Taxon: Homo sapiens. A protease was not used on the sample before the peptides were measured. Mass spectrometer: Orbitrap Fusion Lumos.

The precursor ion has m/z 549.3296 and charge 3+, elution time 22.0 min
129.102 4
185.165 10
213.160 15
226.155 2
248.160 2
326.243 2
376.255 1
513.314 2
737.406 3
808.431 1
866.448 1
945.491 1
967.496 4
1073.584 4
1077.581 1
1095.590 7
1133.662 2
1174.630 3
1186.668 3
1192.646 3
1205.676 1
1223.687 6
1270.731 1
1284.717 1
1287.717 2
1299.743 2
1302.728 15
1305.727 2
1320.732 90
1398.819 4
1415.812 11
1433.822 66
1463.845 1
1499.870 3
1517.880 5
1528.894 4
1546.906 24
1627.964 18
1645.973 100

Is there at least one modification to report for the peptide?
No, there is none to report.

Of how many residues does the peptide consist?
The peptide is 14 residues long.

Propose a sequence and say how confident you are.
VLLPKKTESHHKTK (0.99)

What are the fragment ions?
1645.973 -> precursor; 1320.732 -> y11; 1433.822 -> y12; 1546.906 -> y13; 213.160 -> b2; 1302.728 -> y11-H2O; 1415.812 -> y12-H2O; 185.165 -> a2; 1095.590 -> y9; 1223.687 -> y10; 1398.819 -> b12; 129.102 -> y1-H2O; 967.496 -> y8; 1528.894 -> y13-H2O; 737.406 -> y6; 1499.870 -> b13; 513.314 -> y4; 226.155 -> PK internal; 248.160 -> y2; 1133.662 -> b10; 326.243 -> b3; 1270.731 -> b11; 1077.581 -> y9-H2O; 376.255 -> y3; 866.448 -> y7; 1205.676 -> y10-H2O

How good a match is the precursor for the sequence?
By calculation the m/z is 549.3298, which means an error of -0.3 ppm.

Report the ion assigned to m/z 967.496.
The signal at m/z 967.496 is annotated y8: the last 8 residues (TESHHKTK), charge 1+.

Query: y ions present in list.
y2, y3, y4, y6, y7, y8, y9, y10, y11, y12 and y13.

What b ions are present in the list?
b2, b3, b10, b11, b12 and b13.